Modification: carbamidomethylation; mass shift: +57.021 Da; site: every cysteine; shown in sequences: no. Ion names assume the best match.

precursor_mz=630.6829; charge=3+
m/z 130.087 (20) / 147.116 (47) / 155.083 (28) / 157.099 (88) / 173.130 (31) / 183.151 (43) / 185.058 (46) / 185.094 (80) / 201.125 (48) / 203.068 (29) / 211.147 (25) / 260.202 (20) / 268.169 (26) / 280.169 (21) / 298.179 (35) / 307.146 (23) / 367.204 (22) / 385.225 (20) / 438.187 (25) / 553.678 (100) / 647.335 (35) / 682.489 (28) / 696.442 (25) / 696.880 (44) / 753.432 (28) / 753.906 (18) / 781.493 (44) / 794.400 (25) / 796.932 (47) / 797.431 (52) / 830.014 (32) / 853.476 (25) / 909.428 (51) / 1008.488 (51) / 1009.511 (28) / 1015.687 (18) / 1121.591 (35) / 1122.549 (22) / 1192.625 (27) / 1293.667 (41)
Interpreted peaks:
130.087 y1-NH3
147.116 y1
157.099 a2
173.130 internal LS-CO
183.151 internal PL-CO
185.094 b2
201.125 internal LS
211.147 internal PL
280.169 b3-H2O
298.179 b3
307.146 y2
367.204 b4-H2O
438.187 y3
647.335 y11++
696.880 y12++
794.400 y6
796.932 y14++
797.431 y14++ isotope
853.476 y15++
909.428 y7
1008.488 y8
1121.591 y9
1192.625 y10
1293.667 y11
Putative peptide: SPLSIVTALVDKIDMCK [0.99]
Modifications: only the fixed ones
Formula: C82H144N20O26S2
Monoisotopic mass: 1889.0002 Da
Precursor error: +14.1 ppm
Backbone bonds with an ion: 12 of 16
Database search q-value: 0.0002
Protein: Acyl-coenzyme A thioesterase 9, mitochondrial (ACOT9, Q9Y305)
Protein positions: 140-156
Neutral mass: 1889.027 Da
Order not shown by the fragments: S1-P2, S4-I5, K12-D14

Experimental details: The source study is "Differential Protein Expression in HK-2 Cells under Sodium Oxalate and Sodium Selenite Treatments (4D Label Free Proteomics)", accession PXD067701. Species of origin: Homo sapiens. Conditions of this sample: strain: HK-2; material: cells. Proteins were subjected to digestion with trypsin. Peptides were fragmented with HCD and the spectra were recorded on Q Exactive.